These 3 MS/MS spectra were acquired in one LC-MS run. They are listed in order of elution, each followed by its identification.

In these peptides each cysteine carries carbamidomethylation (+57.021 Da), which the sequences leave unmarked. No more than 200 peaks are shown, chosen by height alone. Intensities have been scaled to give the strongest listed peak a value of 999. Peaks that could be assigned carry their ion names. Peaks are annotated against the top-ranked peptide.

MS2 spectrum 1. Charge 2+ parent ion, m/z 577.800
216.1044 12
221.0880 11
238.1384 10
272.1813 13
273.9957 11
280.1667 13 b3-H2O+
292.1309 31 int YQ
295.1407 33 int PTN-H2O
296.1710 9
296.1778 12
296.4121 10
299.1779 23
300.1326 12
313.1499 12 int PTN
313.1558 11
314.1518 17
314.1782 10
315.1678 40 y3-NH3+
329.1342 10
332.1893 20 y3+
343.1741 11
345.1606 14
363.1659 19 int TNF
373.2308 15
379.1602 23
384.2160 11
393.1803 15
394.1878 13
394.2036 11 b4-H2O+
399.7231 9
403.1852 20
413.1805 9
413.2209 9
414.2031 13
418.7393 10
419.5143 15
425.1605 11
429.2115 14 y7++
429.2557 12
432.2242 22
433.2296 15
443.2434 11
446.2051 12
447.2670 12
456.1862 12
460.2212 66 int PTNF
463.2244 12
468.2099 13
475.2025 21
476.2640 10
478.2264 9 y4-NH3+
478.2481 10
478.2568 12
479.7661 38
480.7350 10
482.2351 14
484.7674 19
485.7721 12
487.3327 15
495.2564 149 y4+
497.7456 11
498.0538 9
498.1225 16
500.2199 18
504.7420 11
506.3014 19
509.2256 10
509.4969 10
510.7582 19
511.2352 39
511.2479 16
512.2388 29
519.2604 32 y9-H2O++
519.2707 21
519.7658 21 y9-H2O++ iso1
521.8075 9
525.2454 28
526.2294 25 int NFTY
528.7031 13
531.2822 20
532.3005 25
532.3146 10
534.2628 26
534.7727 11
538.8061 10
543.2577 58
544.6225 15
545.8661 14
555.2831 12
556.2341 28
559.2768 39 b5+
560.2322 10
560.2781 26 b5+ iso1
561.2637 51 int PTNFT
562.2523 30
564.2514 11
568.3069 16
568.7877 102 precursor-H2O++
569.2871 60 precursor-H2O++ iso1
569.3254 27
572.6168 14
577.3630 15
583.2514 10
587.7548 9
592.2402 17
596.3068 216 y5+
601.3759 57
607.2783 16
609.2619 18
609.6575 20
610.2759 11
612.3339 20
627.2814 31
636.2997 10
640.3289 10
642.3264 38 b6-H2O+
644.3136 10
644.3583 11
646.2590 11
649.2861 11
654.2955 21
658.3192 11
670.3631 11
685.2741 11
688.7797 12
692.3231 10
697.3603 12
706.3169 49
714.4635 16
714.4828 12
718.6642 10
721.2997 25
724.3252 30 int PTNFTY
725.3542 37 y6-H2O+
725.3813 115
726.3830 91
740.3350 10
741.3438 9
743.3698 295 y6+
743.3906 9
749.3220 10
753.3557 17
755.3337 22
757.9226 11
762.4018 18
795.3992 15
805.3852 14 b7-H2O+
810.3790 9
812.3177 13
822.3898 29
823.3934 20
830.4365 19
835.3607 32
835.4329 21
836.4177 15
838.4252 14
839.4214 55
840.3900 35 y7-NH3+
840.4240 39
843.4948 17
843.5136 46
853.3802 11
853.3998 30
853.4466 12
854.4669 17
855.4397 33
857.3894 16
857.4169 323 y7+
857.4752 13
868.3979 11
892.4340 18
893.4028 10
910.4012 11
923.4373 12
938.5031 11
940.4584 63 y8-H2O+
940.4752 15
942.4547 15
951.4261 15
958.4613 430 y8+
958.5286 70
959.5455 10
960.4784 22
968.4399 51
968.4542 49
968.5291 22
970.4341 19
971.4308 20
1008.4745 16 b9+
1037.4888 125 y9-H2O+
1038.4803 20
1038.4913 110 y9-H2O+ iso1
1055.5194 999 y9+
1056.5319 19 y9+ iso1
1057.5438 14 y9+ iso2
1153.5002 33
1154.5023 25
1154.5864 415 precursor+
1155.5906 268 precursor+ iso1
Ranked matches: {"VPTNFTYQGK": "99%"}
Monoisotopic mass: 1153.5768 Da | Bond coverage: 8 of 9 | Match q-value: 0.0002

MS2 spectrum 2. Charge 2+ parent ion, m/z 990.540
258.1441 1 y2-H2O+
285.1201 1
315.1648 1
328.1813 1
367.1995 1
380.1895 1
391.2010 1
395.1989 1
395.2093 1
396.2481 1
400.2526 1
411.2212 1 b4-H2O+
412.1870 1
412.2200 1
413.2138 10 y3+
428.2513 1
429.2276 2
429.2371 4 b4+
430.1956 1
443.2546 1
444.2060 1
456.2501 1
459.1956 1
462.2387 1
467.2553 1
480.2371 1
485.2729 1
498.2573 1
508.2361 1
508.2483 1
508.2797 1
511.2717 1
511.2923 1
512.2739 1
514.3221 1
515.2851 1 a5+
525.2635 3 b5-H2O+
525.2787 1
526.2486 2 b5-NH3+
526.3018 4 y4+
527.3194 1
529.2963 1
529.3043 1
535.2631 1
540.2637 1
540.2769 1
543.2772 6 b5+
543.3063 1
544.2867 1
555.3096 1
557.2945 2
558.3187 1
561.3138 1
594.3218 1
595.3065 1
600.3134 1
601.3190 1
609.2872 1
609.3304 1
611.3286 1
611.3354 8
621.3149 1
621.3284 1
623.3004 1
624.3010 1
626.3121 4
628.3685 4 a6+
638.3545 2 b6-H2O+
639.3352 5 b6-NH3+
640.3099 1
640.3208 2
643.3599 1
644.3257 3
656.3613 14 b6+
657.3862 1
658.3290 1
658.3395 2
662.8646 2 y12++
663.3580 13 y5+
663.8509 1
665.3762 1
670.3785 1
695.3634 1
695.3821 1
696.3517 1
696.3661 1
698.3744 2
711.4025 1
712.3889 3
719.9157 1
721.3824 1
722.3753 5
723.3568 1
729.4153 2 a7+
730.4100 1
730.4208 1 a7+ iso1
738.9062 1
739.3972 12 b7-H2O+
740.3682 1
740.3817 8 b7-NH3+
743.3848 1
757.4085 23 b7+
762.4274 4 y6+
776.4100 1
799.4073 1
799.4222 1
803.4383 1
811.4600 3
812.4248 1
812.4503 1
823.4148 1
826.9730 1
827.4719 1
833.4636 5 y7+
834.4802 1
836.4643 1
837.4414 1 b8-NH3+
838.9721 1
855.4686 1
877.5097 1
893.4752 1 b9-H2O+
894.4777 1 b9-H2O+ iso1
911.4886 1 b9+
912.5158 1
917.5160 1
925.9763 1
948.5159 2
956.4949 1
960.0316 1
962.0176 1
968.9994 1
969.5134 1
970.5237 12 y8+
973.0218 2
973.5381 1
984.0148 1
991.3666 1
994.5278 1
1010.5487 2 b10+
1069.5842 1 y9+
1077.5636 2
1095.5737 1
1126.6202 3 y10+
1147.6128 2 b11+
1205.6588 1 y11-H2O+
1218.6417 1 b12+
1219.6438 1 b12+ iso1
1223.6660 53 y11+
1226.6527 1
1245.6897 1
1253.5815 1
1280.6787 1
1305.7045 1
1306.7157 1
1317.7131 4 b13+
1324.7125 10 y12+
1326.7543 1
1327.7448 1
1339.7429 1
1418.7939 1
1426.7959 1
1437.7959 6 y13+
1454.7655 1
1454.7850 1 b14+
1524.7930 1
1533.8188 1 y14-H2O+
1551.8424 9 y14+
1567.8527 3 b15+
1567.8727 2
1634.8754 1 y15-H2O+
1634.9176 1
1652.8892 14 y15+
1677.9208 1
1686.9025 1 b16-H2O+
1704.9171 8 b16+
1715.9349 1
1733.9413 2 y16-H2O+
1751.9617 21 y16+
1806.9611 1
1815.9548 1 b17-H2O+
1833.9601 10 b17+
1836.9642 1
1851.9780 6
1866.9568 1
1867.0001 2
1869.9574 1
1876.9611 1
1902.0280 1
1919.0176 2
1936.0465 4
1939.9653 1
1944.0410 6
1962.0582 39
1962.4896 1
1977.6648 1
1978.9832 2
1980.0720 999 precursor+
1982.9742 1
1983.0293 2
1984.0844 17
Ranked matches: {"LDVTNLTPGVHAVHIHEK": "90%"}
Monoisotopic mass: 1979.0589 Da | Bond coverage: 16 of 17 | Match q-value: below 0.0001

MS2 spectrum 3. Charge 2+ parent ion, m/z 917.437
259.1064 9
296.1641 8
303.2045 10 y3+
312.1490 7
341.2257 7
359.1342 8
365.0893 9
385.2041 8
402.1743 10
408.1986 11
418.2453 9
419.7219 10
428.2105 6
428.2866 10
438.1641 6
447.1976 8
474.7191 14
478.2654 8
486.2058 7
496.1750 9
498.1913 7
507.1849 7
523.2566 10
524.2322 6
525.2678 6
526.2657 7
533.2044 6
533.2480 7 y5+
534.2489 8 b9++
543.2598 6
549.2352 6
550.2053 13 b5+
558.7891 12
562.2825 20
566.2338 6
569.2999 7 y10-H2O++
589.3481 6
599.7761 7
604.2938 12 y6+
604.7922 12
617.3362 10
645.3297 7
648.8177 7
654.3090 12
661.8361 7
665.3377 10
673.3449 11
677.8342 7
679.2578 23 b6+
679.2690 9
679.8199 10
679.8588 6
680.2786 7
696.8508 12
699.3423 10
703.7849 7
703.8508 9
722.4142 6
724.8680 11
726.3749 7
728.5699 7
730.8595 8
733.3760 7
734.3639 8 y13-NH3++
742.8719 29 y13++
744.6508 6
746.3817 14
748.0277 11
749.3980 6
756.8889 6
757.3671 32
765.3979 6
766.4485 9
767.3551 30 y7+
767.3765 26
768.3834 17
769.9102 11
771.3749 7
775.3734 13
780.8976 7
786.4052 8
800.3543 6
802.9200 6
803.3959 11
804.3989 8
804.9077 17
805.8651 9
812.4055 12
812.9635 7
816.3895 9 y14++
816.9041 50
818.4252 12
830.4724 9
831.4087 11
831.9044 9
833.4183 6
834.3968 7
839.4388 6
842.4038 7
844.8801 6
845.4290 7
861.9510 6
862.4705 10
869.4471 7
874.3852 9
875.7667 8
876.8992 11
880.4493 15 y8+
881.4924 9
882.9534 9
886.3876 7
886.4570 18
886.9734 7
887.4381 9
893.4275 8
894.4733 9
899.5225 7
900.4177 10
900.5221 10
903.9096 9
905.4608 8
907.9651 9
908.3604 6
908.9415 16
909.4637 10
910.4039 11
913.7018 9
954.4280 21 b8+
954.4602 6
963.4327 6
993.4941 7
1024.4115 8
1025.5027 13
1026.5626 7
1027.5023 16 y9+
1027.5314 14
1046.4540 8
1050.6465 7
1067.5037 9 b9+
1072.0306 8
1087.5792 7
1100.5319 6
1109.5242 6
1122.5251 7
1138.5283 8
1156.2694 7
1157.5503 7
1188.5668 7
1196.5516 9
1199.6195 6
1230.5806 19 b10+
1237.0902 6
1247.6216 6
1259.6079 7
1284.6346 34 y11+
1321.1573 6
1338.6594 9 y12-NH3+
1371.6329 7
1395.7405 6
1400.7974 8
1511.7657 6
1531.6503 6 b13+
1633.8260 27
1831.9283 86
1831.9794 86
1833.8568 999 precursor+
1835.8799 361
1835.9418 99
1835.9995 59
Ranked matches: {"SDFEAEKFIYADDVGK": "90%"}
Monoisotopic mass: 1832.8469 Da | Bond coverage: 10 of 15 | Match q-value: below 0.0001

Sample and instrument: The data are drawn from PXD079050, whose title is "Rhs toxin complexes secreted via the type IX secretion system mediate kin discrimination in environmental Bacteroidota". Species sampled: Chryseobacterium nematophagum. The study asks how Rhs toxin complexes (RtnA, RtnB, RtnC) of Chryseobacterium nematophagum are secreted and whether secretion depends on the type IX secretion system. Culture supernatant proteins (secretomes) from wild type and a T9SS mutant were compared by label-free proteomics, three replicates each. Sample conditions: material: culture supernatant (secreted proteins); genotype: wild type; time: overnight culture; extract: TCA precipitation. The protease here was trypsin. For these measurements the instrument was timsTOF HT.